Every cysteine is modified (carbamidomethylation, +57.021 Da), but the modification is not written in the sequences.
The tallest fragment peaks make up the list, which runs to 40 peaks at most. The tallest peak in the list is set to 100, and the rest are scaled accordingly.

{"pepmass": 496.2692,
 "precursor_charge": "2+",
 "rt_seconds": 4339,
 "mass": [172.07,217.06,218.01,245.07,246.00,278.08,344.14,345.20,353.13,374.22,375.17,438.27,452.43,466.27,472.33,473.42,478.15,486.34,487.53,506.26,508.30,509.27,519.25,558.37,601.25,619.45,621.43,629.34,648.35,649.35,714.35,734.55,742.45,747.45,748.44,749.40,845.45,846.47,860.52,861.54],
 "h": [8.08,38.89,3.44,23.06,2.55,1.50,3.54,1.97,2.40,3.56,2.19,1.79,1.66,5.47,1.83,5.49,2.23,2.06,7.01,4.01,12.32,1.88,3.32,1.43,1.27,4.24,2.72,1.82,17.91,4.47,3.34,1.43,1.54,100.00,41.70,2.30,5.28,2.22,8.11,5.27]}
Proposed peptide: MIVEQIMK
Conf.: 99%
Error: -0.4 ppm; Intensity explained: 76%; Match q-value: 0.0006; Source protein: Acetoin utilization protein AcuB (HNR31_000585, A0A7W0BXB1); Position in protein: 1-8; Species: Thermaerobacillus caldiproteolyticus; Order not fixed by the main ion series: Q5-I6
Annotated peaks: 217.06 = a2+, 245.07 = b2+, 344.14 = b3+, 473.42 = b4+, 519.25 = y4+, 648.35 = y5+, 649.35 = y5+ iso1, 714.35 = b6+, 747.45 = y6+, 748.44 = y6+ iso1, 845.45 = b7+, 846.47 = b7+ iso1, 860.52 = y7+, 861.54 = y7+ iso1

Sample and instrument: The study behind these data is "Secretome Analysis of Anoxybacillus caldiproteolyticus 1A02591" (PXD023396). Sample origin: Thermaerobacillus caldiproteolyticus. Conditions of this sample: strain: 1A02591; material: culture supernatant (secretome); medium: casein medium (0.3% casein, 0.2% yeast extract, artificial seawater, pH 7.5); time: 12 h growth at 55°C; extract: TCA/acetone precipitated proteins, trypsin digest; genome: JAEILW000000000. Proteolysis: trypsin. Spectra from LTQ Orbitrap Elite, fragmentation method CID. MS2 resolution: low (0.5 m/z tolerance).